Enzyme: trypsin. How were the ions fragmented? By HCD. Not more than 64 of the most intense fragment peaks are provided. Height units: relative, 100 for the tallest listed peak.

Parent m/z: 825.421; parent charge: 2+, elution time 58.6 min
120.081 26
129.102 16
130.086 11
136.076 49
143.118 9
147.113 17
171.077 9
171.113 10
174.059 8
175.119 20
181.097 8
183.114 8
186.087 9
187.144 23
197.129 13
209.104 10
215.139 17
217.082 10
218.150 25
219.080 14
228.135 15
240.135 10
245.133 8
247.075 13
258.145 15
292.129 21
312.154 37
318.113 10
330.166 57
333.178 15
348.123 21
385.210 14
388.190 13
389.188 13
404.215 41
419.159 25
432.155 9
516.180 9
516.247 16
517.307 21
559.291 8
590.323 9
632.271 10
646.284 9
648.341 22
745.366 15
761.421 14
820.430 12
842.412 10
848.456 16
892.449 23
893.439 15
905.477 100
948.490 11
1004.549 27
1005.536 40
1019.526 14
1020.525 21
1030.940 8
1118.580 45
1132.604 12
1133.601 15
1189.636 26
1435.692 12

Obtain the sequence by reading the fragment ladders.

For precursor m/z 825.421 and charge 2+: neutral mass 1648.827 Da.

y series, read from the C-terminus, starting from water plus a proton (19.018):
y1 147.113: +128.095 = K
y2 218.150: +71.037 = A
y3 333.178: +115.028 = D
y4 404.215: +71.037 = A
y6 648.341: +244.126 = possibly F + P, or L/I + M
y7 761.421: +113.080 = L/I
y8 848.456: +87.035 = S
y9 905.477: +57.021 = G
y10 1004.549: +99.072 = V
y11 1118.580: +114.031 = N
y12 1189.636: +71.056 = A
y14 1435.692: +246.056 = possibly D + M
The whole peptide (MH+) lies 214.14 above the last y ion, matching possibly L/I + T

The b ions, taken from the N-terminus, build up from a proton (1.007):
b2 215.139: +214.132 = possibly L/I + T
b3 330.166: +115.027 = D
b? 646.284: +316.118 = possibly C(+57.02) + R

Between the cleavages of b 330.166 and y 1189.636, by the precursor mass: 131.04 = M

What the steps support is <214.132>DMANVGSL<244.126>ADAK; they leave the rest open. Leu and Ile weigh the same, so both are written L.

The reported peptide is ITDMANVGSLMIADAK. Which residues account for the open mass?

214.132: IT, 214.132 by calculation
244.126: MI, 244.125 by calculation
Total: 1648.816 Da calculated, 1648.827 Da from the precursor.

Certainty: secure
Peak assignments:
y9	905.477
b3	330.166
y11	1118.580
y4	404.215
b3-H2O	312.154
y10	1004.549
y12	1189.636
y2	218.150
internal-TDMA	419.159
a2	187.144
y6	648.341
internal-TDM	348.123
b2	215.139
y1	147.113
y8	848.456
y1-H2O	129.102
y3	333.178
internal-GSL	258.145
y7	761.421
internal-DM-CO	219.080
internal-DM	247.075
b2-H2O	197.129
internal-GSLM	389.188
y14	1435.692
y1-NH3	130.086
internal-TD	217.082
internal-DMA	318.113
internal-GSL-H2O	240.135
internal-AN	186.087
internal-DMAN	432.155
b6	646.284
internal-LM	245.133